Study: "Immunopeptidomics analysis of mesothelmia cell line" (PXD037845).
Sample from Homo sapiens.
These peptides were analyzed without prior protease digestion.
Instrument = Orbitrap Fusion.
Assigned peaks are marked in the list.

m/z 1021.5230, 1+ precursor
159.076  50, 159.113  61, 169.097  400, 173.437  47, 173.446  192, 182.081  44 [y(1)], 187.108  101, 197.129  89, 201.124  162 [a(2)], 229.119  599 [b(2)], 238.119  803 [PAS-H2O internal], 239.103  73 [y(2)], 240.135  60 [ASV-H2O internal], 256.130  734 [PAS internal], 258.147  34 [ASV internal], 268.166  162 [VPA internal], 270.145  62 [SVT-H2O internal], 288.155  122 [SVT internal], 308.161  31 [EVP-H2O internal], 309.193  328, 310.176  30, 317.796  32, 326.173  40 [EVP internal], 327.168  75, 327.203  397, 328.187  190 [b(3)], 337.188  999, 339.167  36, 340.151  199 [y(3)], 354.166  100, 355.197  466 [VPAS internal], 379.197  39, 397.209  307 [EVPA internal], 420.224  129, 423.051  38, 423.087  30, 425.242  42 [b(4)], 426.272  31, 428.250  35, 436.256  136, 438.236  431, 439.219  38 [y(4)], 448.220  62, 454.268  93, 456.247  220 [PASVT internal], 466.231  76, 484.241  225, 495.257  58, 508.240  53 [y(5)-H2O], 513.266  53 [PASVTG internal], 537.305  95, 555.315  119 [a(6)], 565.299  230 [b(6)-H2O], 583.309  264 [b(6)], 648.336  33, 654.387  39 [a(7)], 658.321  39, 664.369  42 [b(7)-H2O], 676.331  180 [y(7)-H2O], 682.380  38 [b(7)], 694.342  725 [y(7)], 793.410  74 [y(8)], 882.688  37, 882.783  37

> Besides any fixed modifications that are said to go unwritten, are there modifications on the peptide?
No, none to report.

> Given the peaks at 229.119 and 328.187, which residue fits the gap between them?
The distance between the peaks is 99.068, which fits the residue mass of valine (V), 99.068.

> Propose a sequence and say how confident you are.
VEVPASVTGY
Posterior probability: 0.99
Also possible: none in contention